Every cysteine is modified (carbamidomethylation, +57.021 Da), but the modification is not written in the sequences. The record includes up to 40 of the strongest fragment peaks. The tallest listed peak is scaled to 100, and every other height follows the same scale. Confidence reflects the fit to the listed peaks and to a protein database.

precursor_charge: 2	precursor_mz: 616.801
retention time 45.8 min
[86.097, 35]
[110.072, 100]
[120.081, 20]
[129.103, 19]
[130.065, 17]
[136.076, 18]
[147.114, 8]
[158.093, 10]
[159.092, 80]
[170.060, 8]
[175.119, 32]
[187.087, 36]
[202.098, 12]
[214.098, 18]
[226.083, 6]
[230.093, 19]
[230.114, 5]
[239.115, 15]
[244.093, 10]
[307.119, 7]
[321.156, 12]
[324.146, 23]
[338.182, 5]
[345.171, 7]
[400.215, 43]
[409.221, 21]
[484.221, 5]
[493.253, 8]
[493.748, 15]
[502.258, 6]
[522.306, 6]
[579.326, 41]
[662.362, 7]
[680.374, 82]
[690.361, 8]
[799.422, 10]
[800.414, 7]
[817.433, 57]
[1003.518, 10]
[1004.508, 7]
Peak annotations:
| m/z | ion |
|---|---|
| 175.119 | y1+ +R |
| 338.182 | y2+ +Y |
| 522.306 | y4+ +AL |
| 579.326 | y5+ +G |
| 680.374 | y6+ +T |
| 817.433 | y7+ +H |
| 409.221 | y7++ |
| 1003.518 | y8+ +W |
| 502.258 | y8++ |
| 230.093 | b1+ +(carb)-W |
| 158.093 | y1-NH3+ |
| 321.156 | y2-NH3+ |
| 662.362 | y6-H2O+ |
| 799.422 | y7-H2O+ |
| 800.414 | y7-NH3+ |
| 400.215 | y7-H2O++ |
| 493.253 | y8-H2O++ |
| 493.748 | y8-NH3++ |
| 202.098 | a1+ |
| 230.114 | internal TGA |
| 239.115 | internal HT |
| 324.146 | internal WH |
| 86.097 | Imm-L/I |
| 110.072 | Imm-H |
| 136.076 | Imm-Y |
| 159.092 | Imm-W |
ID: (carb)-WWHTGALYR 99%
PTMs: carbamylation on the N-terminus; Molecular formula: C59H77N17O13; Monoisotopic mass: 1231.5887 Da; Share of listed intensity explained: 79%; Bonds covered: 7 of 8; From protein: Amino acid transporter heavy chain SLC3A2 (SLC3A2, P08195); Protein positions: 218-226; Organism: Homo sapiens; Measured neutral mass: 1231.587 Da; Stretches of unproven order: A6-L7

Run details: The sample was obtained from Homo sapiens. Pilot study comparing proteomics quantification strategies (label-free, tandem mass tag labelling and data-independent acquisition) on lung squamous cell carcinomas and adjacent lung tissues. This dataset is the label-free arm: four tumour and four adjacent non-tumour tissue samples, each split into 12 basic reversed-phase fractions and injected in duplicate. Recorded for this sample: material: lung tissue; clinical group: lung squamous cell carcinoma tumor; method: label-free LC-MS/MS, Q Exactive, basic reversed-phase fractionation; fraction: bRPLC fraction 11. The peptides come from proteins digested with trypsin. Peptide fragmentation: HCD.